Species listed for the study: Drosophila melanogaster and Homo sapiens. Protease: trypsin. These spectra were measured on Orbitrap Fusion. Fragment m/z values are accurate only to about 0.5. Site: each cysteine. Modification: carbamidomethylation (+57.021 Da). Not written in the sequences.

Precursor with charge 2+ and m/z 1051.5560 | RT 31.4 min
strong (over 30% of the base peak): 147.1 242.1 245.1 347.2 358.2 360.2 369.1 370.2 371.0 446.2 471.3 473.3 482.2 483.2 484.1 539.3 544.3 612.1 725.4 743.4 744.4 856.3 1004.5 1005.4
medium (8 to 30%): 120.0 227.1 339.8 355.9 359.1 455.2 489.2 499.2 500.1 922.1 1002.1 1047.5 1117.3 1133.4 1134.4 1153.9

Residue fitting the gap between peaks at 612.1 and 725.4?
The gap equals 113.3 and corresponds to leucine or isoleucine (L/I), which has a residue mass of 113.1.

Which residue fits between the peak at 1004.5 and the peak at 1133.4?
Delta = 128.9; match: glutamate (E) (residue mass 129.0).

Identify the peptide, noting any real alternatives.
LQQLELDEENFPSLVTVK [high]

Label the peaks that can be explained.
120.0 (F immonium); 147.1 (y1); 242.1 (b2); 347.2 (y3); 370.2 (b3); 446.2 (y4); 455.2 (a4); 612.1 (b5); 725.4 (b6); 743.4 (y7); 922.1 (y16-H2O(2+)); 1004.5 (y9); 1133.4 (y10)

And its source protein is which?
Bystin (bys, P51406, Drosophila melanogaster), residues 59 to 76.